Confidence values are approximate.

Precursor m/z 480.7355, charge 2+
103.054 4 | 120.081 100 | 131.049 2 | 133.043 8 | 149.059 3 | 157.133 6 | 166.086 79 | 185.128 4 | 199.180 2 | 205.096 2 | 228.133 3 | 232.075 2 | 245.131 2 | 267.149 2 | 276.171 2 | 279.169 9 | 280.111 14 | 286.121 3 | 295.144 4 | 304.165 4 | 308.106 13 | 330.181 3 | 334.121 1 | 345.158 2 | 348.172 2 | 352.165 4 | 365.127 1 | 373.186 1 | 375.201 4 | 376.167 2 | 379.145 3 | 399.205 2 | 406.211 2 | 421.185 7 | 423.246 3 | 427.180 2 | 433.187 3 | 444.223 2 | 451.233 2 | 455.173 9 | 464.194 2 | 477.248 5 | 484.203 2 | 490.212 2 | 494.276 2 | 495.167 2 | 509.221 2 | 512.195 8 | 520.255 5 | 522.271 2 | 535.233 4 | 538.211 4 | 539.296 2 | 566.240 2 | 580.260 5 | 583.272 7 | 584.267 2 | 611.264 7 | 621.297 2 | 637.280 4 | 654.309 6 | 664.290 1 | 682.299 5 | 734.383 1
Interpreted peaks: y1 166.086, y2 279.169, b2 308.106, b3 455.173, b4 512.195, b5 611.264, b6 682.299, b6-H2O 664.290, a1 133.043, a2 280.111, a3 427.180, a4 484.203, a5 583.272, a6 654.309, internal AL-CO 157.133, internal AL 185.128, internal FG 205.096, internal GVA 228.133, internal FF-CO 267.149, internal FF 295.144, internal FGV 304.165, internal FFG 352.165, internal FGVA 375.201, internal FFGV 451.233, imm. F 120.081
Candidate: C[Carbamidomethyl]FFGVALF
Conf.: secure
Mods: carbamidomethylation on C1 | Formula: C48H65N9O10S | Monoisotopic mass: 959.4575 Da | Explained intensity: 75% | Bonds covered: 6 of 7 | Precursor neutral mass: 959.456 Da | Residues whose order the peaks leave open: C1-F2

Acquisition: Sample source (organism): Homo sapiens. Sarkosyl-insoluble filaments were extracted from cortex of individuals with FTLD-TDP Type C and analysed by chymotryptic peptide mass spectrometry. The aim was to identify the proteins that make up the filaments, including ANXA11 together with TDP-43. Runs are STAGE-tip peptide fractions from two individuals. The sample: material: prefrontal cortex, sarkosyl-insoluble filament extract; clinical group: FTLD-TDP type C; extract: sarkosyl-insoluble, chymotrypsin digest; fraction: 4. The digestion used chymotrypsin. Setup: Q Exactive Plus, HCD.